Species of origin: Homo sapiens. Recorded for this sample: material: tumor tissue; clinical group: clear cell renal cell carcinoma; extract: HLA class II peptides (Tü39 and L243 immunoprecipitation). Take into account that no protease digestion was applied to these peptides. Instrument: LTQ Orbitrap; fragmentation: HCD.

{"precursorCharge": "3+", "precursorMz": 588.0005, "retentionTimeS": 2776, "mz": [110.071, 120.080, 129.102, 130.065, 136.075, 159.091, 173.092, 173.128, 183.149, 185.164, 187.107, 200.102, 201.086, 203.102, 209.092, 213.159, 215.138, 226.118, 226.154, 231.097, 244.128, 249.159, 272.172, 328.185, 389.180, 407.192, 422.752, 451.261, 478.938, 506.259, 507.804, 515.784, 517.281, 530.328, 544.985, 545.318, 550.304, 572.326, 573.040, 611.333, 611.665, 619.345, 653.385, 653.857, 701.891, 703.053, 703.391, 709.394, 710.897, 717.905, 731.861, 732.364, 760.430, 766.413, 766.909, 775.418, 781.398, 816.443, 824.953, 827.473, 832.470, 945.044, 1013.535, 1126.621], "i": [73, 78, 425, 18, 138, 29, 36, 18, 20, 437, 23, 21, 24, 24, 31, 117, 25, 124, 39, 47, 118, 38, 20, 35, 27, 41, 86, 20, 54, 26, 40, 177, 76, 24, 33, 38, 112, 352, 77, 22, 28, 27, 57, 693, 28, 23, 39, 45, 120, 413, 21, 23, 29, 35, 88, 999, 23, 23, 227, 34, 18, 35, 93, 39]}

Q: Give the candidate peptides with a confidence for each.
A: IVDKYIGESARLIRE
Confidence in the match: 0.99

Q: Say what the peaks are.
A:
530.328  y4
422.752  y7 2+
515.784  y9 2+
572.326  y10 2+
653.857  y11 2+
717.905  y12 2+
478.938  y12 3+
775.418  y13 2+
517.281  y13 3+
824.953  y14 2+
550.304  y14 3+
213.159  b2
328.185  b3
619.345  b5
827.473  y7-NH3
1013.535  y9-NH3
1126.621  y10-NH3
709.394  y12-NH3 2+
766.413  y13-H2O 2+
766.909  y13-NH3 2+
816.443  y14-NH3 2+
185.164  a2
244.128  DK internal
407.192  DKY internal
506.259  VDKY internal
136.075  imm Y